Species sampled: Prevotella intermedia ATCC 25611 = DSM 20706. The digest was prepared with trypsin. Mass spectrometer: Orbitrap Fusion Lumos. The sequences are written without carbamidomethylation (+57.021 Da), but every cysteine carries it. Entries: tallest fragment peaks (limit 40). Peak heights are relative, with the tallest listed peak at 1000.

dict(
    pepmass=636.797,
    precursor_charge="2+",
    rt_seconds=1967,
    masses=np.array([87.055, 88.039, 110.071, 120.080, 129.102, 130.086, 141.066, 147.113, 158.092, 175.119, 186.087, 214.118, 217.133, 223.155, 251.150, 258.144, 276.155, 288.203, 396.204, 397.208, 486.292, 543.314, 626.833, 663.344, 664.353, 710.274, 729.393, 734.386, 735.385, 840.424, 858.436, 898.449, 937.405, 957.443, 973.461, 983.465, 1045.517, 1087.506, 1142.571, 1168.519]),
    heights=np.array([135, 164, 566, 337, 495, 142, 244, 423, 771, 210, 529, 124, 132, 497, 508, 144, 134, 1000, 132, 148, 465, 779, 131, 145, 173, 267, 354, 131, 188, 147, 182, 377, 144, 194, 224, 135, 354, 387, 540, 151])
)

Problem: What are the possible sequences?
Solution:
  NANDEWGPLEK (99%)

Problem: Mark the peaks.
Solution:
87.06 → a1
88.04 → imm. D
129.10 → y1-H2O
130.09 → y1-NH3
147.11 → y1
158.09 → a2
186.09 → b2
258.14 → y2-H2O
276.16 → y2
397.21 → int(GPLE)
486.29 → y4
543.31 → y5
729.39 → y6
840.42 → y7-H2O
858.44 → y7
973.46 → y8
1087.51 → y9

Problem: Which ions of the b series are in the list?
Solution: b2.

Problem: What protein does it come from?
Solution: Fibronectin type-III domain-containing protein (CUB97_04805, A0A2M8M8V0), residues 375 to 385; it is shared, with other genes numbering 12.

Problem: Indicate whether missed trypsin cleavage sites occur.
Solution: None present.

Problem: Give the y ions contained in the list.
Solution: y1, y2, y4, y5, y6, y7, y8 and y9.